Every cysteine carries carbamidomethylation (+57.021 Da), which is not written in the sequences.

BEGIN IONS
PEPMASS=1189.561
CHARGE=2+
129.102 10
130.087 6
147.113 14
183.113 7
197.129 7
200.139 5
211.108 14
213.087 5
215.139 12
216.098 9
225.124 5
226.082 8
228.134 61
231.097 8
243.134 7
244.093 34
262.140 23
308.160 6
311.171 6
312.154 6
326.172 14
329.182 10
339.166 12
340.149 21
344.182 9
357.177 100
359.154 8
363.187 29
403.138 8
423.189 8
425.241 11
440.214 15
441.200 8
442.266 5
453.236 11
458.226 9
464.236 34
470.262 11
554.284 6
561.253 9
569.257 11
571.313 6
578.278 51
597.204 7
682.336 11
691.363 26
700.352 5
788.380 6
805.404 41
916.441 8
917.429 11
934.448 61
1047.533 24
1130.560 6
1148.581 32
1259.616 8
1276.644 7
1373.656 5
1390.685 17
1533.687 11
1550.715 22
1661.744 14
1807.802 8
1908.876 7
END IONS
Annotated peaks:
- 147.113: y1
- 262.140: y2
- 363.187: y3
- 464.236: y4
- 578.278: y5
- 691.363: y6
- 805.404: y7
- 934.448: y8
- 1047.533: y9
- 1148.581: y10
- 1276.644: y11
- 1390.685: y12
- 1550.715: y13
- 1807.802: y15
- 1908.876: y16
- 228.134: b2
- 357.177: b3
- 470.262: b4
- 571.313: b5
- 700.352: b6
- 129.102: y1-H2O
- 130.087: y1-NH3
- 561.253: y5-NH3
- 788.380: y7-NH3
- 916.441: y8-H2O
- 917.429: y8-NH3
- 1130.560: y10-H2O
- 1259.616: y11-NH3
- 1373.656: y12-NH3
- 1533.687: y13-NH3
- 1661.744: y14-NH3
- 211.108: b2-NH3
- 339.166: b3-H2O
- 340.149: b3-NH3
- 453.236: b4-NH3
- 554.284: b5-NH3
- 682.336: b6-H2O
- 200.139: a2
- 329.182: a3
- 442.266: a4
- 197.129: int LT-H2O
- 213.087: int TE-H2O
- 215.139: int LT
- 216.098: int NT
- 225.124: int EL-H2O
- 226.082: int NE-H2O
- 231.097: int TE
- 243.134: int EL
- 244.093: int NE
- 326.172: int ELT-H2O
- 344.182: int ELT
- 359.154: int TEQ
- 403.138: int QCN
- 458.226: int NELT
ID: LNELTEQCNQTIENLNTTDK (99%)
PTMs: only the fixed ones; Matched intensity: 91%; Backbone bonds with an ion: 18 of 19; Precursor neutral mass: 2377.107 Da; Order not shown by the fragments: L1-N2

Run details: Organisms in this study: Spodoptera frugiperda and Trichoplusia ni. Enzyme: trypsin. Charge deconvolution was applied to those fragments whose charge was readable.